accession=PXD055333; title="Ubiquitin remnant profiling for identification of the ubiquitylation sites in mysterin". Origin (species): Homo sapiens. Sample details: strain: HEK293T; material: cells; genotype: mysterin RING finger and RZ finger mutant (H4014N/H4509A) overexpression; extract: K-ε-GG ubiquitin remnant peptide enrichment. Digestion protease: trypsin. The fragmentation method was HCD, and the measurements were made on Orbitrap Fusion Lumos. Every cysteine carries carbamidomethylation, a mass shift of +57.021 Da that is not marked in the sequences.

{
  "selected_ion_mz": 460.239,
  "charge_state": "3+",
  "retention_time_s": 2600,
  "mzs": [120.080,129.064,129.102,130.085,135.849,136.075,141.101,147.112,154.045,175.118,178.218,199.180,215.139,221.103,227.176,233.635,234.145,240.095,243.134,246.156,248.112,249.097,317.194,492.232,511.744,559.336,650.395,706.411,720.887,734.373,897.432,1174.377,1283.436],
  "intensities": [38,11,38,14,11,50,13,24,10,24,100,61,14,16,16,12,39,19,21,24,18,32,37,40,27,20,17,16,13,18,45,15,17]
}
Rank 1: QHPFYFK[+114.0429]AAR
Reliability: 99%
PTMs: a diglycine remnant of ubiquitin on K7
Theoretical neutral mass: 1377.6942 Da
Intensity explained: 34%
Protein's organism: Homo sapiens
Order not fixed by the main ion series: Q1-Y5
Peak labels:
immonium F 120.080
immonium Y 136.075
y(1) 175.118
y(2) 246.156
b(2)-H2O 248.112
b(2)-NH3 249.097
y(3) 317.194
b(4)-H2O 492.232
y(4) 559.336
y(5) 706.411